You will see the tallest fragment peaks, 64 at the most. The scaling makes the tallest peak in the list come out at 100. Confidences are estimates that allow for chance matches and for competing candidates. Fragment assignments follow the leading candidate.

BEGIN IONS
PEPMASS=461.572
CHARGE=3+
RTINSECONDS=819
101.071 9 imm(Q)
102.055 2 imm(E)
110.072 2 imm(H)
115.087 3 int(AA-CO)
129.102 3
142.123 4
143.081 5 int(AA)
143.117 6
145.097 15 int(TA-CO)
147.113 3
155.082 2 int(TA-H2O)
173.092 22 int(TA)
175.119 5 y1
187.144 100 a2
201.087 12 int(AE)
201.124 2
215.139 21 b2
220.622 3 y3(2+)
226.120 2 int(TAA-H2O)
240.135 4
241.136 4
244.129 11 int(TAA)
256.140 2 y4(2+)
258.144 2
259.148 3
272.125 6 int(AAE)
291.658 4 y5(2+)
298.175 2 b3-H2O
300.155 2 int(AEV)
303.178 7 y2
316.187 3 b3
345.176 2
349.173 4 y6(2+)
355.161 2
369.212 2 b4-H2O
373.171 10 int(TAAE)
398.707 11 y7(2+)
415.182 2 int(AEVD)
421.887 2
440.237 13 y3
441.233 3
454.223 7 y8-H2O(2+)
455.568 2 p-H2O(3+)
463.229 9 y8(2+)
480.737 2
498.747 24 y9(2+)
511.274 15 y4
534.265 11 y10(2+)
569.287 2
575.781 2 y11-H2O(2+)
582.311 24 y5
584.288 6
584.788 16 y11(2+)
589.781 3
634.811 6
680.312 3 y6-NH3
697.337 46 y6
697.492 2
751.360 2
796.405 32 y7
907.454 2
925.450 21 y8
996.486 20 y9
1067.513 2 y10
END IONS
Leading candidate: TLTAAEVDAAHQR
Assignment confidence: very strong
Could also be: none in contention
Elemental formula: C57H95N19O21
Theoretical neutral mass: 1381.6950 Da
Matched intensity: 89%
Cleavages seen: 11 of 12
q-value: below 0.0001

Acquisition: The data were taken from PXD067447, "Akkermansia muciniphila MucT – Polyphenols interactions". The sample under study is from Akkermansia muciniphila ATCC BAA-835. The sample: strain: MucT (ATCC BAA-835); material: cells; medium: basal medium; treatment: vehicle control; time: 21 h. Digestion: trypsin. Measured on Orbitrap Exploris 480 (HCD).